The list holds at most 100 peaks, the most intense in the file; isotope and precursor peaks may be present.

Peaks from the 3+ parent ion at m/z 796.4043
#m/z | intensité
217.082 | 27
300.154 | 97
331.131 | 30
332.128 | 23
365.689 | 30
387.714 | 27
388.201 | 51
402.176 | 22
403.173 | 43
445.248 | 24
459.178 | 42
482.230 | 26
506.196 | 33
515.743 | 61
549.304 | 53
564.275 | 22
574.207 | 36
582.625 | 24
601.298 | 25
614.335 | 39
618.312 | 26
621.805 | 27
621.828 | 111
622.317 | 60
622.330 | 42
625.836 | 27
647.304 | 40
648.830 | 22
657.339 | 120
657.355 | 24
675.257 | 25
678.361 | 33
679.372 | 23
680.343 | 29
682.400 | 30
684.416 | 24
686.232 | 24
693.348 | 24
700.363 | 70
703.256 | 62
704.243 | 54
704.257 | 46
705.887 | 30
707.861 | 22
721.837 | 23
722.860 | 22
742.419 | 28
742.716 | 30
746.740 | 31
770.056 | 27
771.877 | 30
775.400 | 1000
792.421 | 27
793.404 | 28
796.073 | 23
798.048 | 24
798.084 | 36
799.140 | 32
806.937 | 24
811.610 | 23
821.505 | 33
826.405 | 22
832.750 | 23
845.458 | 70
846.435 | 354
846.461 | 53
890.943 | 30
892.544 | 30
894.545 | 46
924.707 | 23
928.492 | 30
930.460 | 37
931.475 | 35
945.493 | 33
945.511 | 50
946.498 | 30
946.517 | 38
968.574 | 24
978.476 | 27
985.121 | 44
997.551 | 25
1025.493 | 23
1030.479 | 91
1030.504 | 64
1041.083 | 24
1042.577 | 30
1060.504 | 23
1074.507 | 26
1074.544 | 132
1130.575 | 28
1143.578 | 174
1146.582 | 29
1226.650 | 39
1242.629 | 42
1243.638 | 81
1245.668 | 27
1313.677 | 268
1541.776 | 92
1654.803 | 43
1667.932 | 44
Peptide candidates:
* N(+0.98)TNAGDFPLVLVAEVAPPVYN(+0.98)GK (prob. 90%)
* NTN(+0.98)AGDFPLVLVAEVAPPVYN(+0.98)GK (prob. 10%)
Positional isomers that this scan does not fully resolve.
PTMs: deamidation on N1 and deamidation on N21
Precursor error: -6.1 ppm
Cleavages seen: 12 of 22
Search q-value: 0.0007
Protein match: LVIVD repeat-containing protein (D1631_05180, A0A3M7TDL7)
Taxon: Chryseobacterium nematophagum
Ions assigned (first sequence): 217.082 [b2+] | 300.154 [int VAE] | 331.131 [b3+] | 388.201 [y7++] | 459.178 [b5+] | 482.230 [y4+] | 564.275 [y5-NH3+] | 574.207 [b6+] | 703.256 [b7-H2O+] | 704.243 [b7-NH3+] | 704.257 [b7-H2O+ isotope] | 775.400 [y7+] | 846.435 [y8+] | 928.492 [y9-NH3+] | 945.511 [y9+] | 946.517 [y9+ isotope] | 1030.479 [b10+] | 1074.544 [y10+] | 1143.578 [b11+] | 1226.650 [y12-H2O+] | 1242.629 [b12+] | 1313.677 [b13+] | 1541.776 [b15+]

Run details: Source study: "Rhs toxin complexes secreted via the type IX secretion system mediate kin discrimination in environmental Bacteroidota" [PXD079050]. Species sampled: Chryseobacterium nematophagum. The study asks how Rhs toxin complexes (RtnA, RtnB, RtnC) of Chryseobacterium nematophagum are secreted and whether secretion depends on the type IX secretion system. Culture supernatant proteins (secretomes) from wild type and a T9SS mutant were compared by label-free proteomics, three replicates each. Sample details: material: culture supernatant (secreted proteins); genotype: wild type; time: overnight culture; extract: TCA precipitation. Cleavage enzyme: trypsin. Instrument = timsTOF HT.